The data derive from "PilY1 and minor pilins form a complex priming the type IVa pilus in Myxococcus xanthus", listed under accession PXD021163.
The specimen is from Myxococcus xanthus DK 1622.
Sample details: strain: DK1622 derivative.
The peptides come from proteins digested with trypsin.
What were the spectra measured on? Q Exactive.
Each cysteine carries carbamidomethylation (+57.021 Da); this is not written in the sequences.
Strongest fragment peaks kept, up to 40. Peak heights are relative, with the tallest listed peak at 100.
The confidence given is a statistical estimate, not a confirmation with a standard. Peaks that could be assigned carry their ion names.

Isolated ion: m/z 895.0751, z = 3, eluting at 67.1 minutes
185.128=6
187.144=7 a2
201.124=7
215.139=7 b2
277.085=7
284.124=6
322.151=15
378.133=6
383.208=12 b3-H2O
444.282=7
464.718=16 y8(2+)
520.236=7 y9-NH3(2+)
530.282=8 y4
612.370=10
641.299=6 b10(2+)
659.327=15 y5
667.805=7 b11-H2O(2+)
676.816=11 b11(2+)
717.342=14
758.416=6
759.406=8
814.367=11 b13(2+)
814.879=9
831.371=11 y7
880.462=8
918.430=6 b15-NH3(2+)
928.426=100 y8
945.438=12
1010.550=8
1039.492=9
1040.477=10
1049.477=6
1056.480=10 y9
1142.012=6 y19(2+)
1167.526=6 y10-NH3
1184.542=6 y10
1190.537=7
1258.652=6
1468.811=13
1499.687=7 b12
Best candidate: LTWWFDHHASAFQQPGDEAHFR (prob. 90%)
PTMs: none
Elemental formula: C125H163N35O33
Theoretical neutral mass: 2682.2153 Da
Mass error: -4.4 ppm
Bond coverage: 10 of 21
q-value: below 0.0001
Protein match: DHHA1 domain-containing protein (MXAN_1985, Q1DAV3)
Organism: Myxococcus xanthus
Observed mass: 2682.203 Da